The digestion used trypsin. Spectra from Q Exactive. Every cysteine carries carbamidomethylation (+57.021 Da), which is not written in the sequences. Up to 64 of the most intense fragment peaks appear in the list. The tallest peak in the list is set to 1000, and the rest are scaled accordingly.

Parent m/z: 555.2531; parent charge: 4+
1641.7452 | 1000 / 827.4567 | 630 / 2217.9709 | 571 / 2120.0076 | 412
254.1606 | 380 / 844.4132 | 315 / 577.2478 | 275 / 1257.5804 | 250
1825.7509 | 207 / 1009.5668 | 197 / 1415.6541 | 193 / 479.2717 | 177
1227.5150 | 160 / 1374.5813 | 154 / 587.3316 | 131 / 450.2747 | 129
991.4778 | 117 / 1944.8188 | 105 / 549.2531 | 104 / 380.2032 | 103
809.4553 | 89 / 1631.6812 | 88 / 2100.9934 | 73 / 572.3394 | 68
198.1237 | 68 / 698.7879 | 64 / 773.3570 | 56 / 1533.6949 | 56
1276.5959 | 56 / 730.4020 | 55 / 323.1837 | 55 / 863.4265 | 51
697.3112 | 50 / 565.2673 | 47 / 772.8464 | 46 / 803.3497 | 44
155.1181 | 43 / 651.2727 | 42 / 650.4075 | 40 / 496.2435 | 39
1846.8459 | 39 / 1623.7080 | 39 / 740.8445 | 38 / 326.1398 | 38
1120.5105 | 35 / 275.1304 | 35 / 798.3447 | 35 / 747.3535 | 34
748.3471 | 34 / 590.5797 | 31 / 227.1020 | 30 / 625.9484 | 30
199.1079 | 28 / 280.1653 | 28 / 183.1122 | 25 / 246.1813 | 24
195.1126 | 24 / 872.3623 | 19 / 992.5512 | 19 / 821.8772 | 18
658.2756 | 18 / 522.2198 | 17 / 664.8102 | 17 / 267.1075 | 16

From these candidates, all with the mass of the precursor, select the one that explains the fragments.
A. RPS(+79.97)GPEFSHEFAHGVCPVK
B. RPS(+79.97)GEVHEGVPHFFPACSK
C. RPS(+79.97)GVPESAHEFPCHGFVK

Chosen: C (RPS(+79.97)GVPESAHEFPCHGFVK). Totals of matched b and y ions: 3 for A, 1 for B and 21 for C.

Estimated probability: 0.99
Fragment annotation:
y2 246.18
y4 450.27
y5 587.33
y6 747.35
y7 844.41
y8 991.48
y8++ 496.24
y9 1120.51
y10 1257.58
y11++ 664.81
y12 1415.65
y13++ 772.85
y14 1641.75
b2 254.16
b5 577.25
b7 803.35
b11 1227.52
b12 1374.58
b14 1631.68
b16 1825.75
b17+++ 658.28
b3-H3PO4 323.18
b4-H3PO4 380.20
b5-H3PO4 479.27
b8-H2O 872.36
b9-H3PO4 863.43
b11-H3PO4++ 565.27
b12-H3PO4 1276.60
b14-H3PO4 1533.69
a5 549.25
internal PE-CO 199.11
internal PE 227.10
internal HE 267.11
internal PESAHE 651.27